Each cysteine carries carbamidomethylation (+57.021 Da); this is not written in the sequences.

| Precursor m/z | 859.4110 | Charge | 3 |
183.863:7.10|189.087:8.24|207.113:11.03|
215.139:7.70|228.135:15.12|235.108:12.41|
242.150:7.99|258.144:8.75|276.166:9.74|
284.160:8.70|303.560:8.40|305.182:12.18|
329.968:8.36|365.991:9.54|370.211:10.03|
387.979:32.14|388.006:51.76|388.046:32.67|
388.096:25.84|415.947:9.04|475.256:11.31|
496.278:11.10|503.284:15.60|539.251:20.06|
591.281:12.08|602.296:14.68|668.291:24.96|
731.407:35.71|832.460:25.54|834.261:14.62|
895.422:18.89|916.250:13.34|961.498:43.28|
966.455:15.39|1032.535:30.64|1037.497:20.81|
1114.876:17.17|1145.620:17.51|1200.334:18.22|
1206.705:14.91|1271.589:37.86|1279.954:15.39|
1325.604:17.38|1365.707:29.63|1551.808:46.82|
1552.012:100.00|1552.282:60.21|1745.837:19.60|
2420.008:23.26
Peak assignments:
m/z 305.18: y3+ +TGK
m/z 539.25: y5+ +SM(+15.99)
m/z 668.29: y6+ +E
m/z 895.42: y8+ +NL
m/z 966.46: y9+ +A
m/z 1037.50: y10+ +A
m/z 1271.59: y12+ +SF
m/z 189.09: b2+ +ST
m/z 1325.60: y13-NH3+
m/z 284.16: b3-H2O+
Interpretation: STLENFLSENVASFAANLESM(+15.99)TGK
Match confidence: 90%
Alternatives: nothing close
Modified residues: oxidation on M21 | Calculated monoisotopic mass: 2575.2112 Da | Precursor mass error: -0.0 ppm | Matched intensity: 18% | Cleavages seen: 8 of 23 | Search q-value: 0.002 | Protein match: Flagellar motor switch protein FliN (fliN, A0A0B7H0B5) | Precursor neutral mass: 2575.211 Da | Order taken from the database: S1-T2, L3-A12, S13-F14, N17-L18, S20-M21, T22-K24

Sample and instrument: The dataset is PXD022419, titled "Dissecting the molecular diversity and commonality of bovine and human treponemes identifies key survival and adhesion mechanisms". Sample conditions: organism: Treponema phagedenis; material: cell pellet. Digestion enzyme: trypsin. Instrument: Q Exactive.